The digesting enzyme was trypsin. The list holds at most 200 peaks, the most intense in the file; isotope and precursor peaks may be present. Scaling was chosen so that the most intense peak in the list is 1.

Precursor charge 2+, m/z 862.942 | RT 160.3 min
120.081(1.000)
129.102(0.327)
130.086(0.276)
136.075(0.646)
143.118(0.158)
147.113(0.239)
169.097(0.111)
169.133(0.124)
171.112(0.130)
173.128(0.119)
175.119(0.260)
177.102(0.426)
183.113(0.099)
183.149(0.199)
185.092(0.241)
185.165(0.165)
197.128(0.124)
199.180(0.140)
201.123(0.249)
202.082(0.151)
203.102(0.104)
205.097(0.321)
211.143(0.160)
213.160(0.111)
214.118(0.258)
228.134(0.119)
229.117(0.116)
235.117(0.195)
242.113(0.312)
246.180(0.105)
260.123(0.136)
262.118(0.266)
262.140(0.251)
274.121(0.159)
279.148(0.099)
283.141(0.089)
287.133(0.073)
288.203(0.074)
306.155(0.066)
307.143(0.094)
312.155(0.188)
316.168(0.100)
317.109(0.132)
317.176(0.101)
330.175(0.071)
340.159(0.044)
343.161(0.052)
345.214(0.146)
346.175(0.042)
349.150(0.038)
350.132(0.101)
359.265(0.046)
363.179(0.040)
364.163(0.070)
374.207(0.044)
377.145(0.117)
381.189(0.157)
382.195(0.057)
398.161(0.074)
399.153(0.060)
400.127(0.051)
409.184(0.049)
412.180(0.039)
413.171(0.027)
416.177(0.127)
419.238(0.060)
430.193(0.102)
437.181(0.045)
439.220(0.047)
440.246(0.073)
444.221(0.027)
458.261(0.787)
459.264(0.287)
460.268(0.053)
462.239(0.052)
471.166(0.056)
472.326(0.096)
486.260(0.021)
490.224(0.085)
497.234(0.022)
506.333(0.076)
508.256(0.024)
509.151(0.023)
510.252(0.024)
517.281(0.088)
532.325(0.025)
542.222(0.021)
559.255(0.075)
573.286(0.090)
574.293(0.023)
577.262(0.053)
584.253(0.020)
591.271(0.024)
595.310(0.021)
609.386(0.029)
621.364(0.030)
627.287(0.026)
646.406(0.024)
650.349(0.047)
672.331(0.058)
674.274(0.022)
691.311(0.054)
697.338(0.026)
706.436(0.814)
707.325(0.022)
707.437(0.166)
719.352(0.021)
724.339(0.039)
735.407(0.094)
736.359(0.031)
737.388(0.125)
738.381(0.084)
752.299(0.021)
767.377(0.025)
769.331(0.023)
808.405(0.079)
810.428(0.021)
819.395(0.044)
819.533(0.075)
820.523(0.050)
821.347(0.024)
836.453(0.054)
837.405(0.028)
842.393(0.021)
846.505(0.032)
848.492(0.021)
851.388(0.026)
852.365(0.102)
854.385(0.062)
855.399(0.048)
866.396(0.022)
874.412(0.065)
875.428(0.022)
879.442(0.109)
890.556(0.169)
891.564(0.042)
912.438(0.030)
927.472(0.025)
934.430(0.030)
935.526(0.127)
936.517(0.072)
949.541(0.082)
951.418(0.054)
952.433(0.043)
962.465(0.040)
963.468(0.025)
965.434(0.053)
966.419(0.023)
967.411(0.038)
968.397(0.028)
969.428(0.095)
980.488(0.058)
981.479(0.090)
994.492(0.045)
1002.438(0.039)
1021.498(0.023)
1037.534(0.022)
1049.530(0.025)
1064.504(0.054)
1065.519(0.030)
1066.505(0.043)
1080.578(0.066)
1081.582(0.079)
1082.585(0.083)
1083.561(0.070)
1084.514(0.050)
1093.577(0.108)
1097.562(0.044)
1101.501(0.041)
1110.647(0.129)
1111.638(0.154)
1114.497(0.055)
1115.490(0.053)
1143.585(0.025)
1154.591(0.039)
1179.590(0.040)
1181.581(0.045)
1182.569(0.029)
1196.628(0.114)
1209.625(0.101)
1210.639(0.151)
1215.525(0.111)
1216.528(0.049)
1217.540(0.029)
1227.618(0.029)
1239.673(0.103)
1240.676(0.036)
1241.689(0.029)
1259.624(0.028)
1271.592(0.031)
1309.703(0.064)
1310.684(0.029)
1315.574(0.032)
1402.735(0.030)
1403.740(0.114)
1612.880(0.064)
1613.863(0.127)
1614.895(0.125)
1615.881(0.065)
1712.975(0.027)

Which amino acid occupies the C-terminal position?
The residue is lysine (K).

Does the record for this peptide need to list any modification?
No modifications to list.

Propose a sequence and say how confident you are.
VNSDINFSINDFIVK
Probability: 0.99

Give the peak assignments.
immonium F = 120.08 | y1-H2O = 129.10 | y1-NH3 = 130.09 | y1 = 147.11 | b2 = 214.12 | y2 = 246.18 | b3-H2O = 283.14 | y3 = 359.27 | b4-NH3 = 399.15 | b4 = 416.18 | y4 = 506.33 | y5 = 621.36 | y6 = 735.41 | y7 = 848.49 | y8 = 935.53 | y9 = 1082.59 | y10 = 1196.63 | y11 = 1309.70

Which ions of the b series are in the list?
b2 and b4.

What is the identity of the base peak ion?
m/z 120.081 = immonium F; the immonium ion of phenylalanine.

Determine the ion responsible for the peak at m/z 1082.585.
Ion: y9. m/z: 1082.585. Corresponds to the last 9 residues (FSINDFIVK), charge 1+.

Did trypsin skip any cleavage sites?
The peptide contains none.